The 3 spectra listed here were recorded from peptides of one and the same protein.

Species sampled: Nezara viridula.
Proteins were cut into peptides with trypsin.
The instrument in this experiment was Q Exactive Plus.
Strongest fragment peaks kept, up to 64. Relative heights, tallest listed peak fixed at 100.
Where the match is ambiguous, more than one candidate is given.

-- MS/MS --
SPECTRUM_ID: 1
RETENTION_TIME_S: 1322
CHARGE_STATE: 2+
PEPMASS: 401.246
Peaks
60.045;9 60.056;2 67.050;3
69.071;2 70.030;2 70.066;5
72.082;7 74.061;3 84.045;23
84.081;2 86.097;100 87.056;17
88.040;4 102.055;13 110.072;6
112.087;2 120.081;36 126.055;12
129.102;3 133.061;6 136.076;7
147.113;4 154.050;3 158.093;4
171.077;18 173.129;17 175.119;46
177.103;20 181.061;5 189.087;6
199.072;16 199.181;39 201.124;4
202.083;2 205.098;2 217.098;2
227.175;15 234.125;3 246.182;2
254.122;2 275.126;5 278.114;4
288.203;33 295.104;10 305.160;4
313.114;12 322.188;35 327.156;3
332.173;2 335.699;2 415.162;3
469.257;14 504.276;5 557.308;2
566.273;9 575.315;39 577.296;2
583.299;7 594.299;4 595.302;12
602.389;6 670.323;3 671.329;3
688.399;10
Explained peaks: {"y1": 175.119, "y2": 288.203, "y4": 504.276, "y5": 575.315, "y6": 688.399, "b2": 227.175, "y1-NH3": 158.093, "y5-H2O": 557.308, "y6-H2O(2+)": 335.699, "a2": 199.181, "T immonium": 74.061, "L/I immonium": 86.097, "D immonium": 88.040, "R-NH3 immonium": 112.087}
Possible sequences: {"ILATDLR": "99%"}

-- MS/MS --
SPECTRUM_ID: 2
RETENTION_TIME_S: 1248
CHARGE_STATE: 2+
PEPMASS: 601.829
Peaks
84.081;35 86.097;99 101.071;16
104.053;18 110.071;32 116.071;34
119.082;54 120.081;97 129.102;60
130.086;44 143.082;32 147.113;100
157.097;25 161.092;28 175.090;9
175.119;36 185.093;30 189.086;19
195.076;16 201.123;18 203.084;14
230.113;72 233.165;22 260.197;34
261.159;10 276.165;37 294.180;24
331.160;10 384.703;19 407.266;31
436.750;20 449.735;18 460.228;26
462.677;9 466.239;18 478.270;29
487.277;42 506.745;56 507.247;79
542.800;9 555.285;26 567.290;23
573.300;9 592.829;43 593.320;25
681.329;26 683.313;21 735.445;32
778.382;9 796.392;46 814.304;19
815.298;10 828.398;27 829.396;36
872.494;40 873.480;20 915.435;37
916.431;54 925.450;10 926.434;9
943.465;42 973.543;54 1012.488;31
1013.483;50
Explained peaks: {"y1": 147.113, "y2": 260.197, "y3": 407.266, "y6": 735.445, "y7": 872.494, "y7(2+)": 436.750, "y8": 973.543, "y8(2+)": 487.277, "b2": 230.113, "b3": 331.160, "b6": 683.313, "b7": 796.392, "b8": 943.465, "y1-H2O": 129.102, "y1-NH3": 130.086, "y8-H2O(2+)": 478.270, "y9-NH3(2+)": 542.800, "b7-H2O": 778.382, "b8-H2O": 925.450, "b8-NH3": 926.434, "parent-H2O(2+)": 592.829, "parent-NH3(2+)": 593.320, "int IF-CO": 233.165, "int IF": 261.159, "int HTNI": 466.239, "K-NH3 immonium": 84.081, "L/I immonium": 86.097, "Q immonium": 101.071, "H immonium": 110.071, "F immonium": 120.081}
Possible sequences: {"TQTHTNIFIK": "99%"}

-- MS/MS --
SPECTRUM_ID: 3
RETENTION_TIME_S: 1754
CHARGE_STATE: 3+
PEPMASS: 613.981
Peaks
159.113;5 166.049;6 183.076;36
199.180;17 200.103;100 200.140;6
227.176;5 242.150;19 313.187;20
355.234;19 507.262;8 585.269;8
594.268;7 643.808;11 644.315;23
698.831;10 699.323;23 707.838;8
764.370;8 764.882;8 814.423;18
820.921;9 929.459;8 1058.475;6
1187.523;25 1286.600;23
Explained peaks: {"y4": 507.262, "y5": 644.315, "y7": 814.423, "y8": 929.459, "y9": 1058.475, "y10": 1187.523, "y10(2+)": 594.268, "y11": 1286.600, "y11(2+)": 643.808, "y12(2+)": 707.838, "y13(2+)": 764.370, "y14(2+)": 820.921, "b2": 200.103, "b3": 313.187, "y10-H2O(2+)": 585.269, "y12-H2O(2+)": 698.831, "y12-NH3(2+)": 699.323, "b2-NH3": 183.076, "int II-CO": 199.180, "int II": 227.176, "int QI": 242.150, "int QII": 355.234}
Possible sequences: {"AQIIQVEEDGLHC[+57.0215]TVK": "99%"}

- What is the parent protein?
  Tudor domain-containing protein (NEZAVI_LOCUS7669, A0A9P0H9R6).

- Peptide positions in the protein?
  TQTHTNIFIK (335-344), AQIIQVEEDGLHCTVK (479-494), ILATDLR (504-510).

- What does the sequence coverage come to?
  5% coverage, from 33 of 624 residues.